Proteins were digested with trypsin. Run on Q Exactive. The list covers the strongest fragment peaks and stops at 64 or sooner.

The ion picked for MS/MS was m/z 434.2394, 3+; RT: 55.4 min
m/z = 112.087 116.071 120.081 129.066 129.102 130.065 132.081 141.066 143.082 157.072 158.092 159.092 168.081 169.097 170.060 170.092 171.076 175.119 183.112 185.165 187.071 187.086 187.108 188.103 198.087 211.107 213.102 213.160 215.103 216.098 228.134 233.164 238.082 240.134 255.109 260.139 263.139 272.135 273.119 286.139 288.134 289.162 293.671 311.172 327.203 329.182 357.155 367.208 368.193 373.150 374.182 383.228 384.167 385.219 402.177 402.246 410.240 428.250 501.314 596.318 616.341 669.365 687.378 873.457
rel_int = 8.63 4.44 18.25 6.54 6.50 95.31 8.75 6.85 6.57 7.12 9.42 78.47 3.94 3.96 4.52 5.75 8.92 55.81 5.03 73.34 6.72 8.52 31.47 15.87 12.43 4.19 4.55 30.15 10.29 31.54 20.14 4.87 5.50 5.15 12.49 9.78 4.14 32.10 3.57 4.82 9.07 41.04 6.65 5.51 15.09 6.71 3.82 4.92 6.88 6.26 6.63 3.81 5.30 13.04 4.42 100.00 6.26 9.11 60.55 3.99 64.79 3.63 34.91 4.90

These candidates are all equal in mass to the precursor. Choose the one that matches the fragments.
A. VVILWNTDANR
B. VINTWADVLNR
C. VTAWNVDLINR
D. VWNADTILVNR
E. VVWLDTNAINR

Selected: B, VINTWADVLNR. Looking at matched b and y ions, we get 2 for A, 10 for B, 3 for C, 3 for D and 4 for E.

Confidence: very strong, 99%
Interpreted peaks:
- 112.087: immonium R-NH3
- 158.092: y1-NH3
- 159.092: immonium W
- 175.119: y1
- 185.165: a2
- 187.071: int AD
- 187.108: int DV-CO
- 188.103: int NT-CO
- 198.087: int NT-H2O
- 213.160: b2
- 215.103: int DV
- 216.098: int NT
- 228.134: int IN
- 260.139: int TW-CO
- 272.135: y2-NH3
- 286.139: int ADV
- 288.134: int TW
- 289.162: y2
- 311.172: int INT-H2O
- 327.203: b3
- 329.182: int INT
- 373.150: int WAD
- 384.167: int NTW-H2O
- 385.219: y3-NH3
- 402.177: int NTW
- 402.246: y3
- 410.240: b4-H2O
- 428.250: b4
- 501.314: y4
- 596.318: b5-H2O
- 616.341: y5
- 669.365: y6-H2O
- 687.378: y6
- 873.457: y7